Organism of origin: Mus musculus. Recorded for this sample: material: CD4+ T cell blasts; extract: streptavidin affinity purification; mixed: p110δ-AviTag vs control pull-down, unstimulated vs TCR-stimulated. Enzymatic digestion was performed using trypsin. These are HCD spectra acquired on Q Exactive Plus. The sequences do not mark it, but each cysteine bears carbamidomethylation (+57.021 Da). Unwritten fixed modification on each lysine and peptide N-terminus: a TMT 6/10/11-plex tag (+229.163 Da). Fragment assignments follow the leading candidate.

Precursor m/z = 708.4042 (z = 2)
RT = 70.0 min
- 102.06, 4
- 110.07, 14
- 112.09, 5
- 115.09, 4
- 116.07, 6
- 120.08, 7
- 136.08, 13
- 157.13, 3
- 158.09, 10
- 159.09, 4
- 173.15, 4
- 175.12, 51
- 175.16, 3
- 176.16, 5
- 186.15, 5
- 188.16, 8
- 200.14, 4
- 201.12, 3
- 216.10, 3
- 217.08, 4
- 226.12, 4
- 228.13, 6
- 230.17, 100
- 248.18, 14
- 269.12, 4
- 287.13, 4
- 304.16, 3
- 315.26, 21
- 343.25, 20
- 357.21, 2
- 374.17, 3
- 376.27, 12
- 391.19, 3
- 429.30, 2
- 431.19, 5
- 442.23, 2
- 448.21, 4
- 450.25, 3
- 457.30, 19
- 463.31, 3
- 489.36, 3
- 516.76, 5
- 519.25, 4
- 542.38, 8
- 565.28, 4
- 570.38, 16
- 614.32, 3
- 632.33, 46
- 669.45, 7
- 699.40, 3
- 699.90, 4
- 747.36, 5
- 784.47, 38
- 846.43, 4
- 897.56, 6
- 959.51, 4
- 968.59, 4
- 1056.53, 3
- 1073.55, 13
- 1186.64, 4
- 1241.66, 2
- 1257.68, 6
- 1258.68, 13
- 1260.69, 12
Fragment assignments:
ion	m/z
y1+	175.12
y2+	304.16
y3+	391.19
y4+	448.21
y5+	519.25
y6+	632.33
y7+	747.36
y8+	846.43
y9+	959.51
y10+	1073.55
b1+	343.25
b2+	457.30
b3+	570.38
b4+	669.45
b5+	784.47
b6+	897.56
b7+	968.59
y1-NH3+	158.09
y2-NH3+	287.13
y3-NH3+	374.17
y4-NH3+	431.19
y6-H2O+	614.32
y10-NH3+	1056.53
a1+	315.26
a2+	429.30
a3+	542.38
prec-H2O++	699.40
prec-NH3++	699.90
int(NL-CO)	200.14
int(AGS)	216.10
int(SE)	217.08
int(NL)	228.13
int(NLVD)	442.23
imm(E)	102.06
imm(R-NH3)	112.09
whole tag	230.17
Hits:
1) INLVDLAGSER	50%
2) LNLVDLAGSER	50%
These differ only by I and L, which have the same mass.
Measured neutral mass: 1414.794 Da